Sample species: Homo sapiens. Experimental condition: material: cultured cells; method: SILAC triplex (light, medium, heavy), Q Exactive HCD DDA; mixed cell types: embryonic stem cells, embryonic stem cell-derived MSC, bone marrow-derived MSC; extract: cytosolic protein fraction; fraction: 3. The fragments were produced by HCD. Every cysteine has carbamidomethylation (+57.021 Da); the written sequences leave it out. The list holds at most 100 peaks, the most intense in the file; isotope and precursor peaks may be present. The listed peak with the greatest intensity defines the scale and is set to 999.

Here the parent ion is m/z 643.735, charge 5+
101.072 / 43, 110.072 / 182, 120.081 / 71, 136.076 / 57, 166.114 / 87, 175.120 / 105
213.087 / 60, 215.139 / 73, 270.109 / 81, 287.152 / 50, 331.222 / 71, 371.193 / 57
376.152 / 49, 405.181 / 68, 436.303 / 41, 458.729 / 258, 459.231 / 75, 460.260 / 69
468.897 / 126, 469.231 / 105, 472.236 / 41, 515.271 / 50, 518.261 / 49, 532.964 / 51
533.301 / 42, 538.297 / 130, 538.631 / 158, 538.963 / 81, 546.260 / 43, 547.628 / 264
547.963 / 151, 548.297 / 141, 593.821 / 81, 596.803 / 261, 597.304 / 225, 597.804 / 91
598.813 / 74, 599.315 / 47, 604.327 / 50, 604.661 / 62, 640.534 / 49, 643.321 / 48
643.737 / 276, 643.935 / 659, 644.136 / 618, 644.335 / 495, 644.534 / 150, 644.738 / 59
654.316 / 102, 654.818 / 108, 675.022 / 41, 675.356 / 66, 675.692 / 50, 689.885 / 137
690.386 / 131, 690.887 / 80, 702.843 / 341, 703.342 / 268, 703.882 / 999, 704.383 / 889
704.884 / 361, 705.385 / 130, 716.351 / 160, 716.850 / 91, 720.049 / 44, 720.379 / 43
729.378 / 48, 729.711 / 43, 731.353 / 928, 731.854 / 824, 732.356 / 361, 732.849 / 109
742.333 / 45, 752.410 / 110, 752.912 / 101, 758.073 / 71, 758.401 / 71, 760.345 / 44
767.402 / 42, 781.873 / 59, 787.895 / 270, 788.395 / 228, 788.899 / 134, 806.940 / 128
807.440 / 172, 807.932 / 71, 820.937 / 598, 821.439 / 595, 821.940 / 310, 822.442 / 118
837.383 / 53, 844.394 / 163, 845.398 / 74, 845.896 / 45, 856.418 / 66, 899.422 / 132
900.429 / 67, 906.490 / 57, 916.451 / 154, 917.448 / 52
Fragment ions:
110.072  H immonium
120.081  F immonium
136.076  Y immonium
166.114  y2++
175.120  y1
213.087  PD internal
270.109  GPD internal
287.152  b2-NH3
331.222  y2
376.152  PDY internal
458.729  y7++
459.231  y7++ iso1
460.260  y3
468.897  y11+++
469.231  y11+++ iso1
472.236  b8++
515.271  y8++
547.628  b14+++
547.963  b14+++ iso1
548.297  b14+++ iso2
596.803  y9++
597.304  y9++ iso1
597.804  y9++ iso2
604.327  b16+++
604.661  b16+++ iso1
643.737  parent^5
643.935  parent^5 iso1
644.136  parent^5 iso2
644.335  parent^5 iso3
654.316  y10++
654.818  y10++ iso1
675.022  b18+++
675.356  b18+++ iso1
675.692  b18+++ iso2
702.843  y11++
703.342  y11++ iso1
703.882  b12++
704.383  b12++ iso1
704.884  b12++ iso2
705.385  b12++ iso3
729.378  b19+++
729.711  b19+++ iso1
731.353  y12++
731.854  y12++ iso1
732.356  y12++ iso2
742.333  PTEEER internal
752.410  b13++
752.912  b13++ iso1
758.073  y19+++
758.401  y19+++ iso1
787.895  y13++
788.395  y13++ iso1
788.899  y13++ iso2
820.937  b14++
821.439  b14++ iso1
821.940  b14++ iso2
822.442  b14++ iso3
844.394  b7
845.398  b7 iso1
856.418  y14++
899.422  y7-NH3
900.429  y7-NH3 iso1
916.451  y7
917.448  y7 iso1
ID: FREPNAEVPRPIPHIGPDYIPTEEERR (0.99)
PTMs: none | Intensity explained: 83% | Backbone bonds with an ion: 14 of 26 | Protein's organism: Homo sapiens | Stretches of unproven order: F1-E7, P9-I12, P21-E24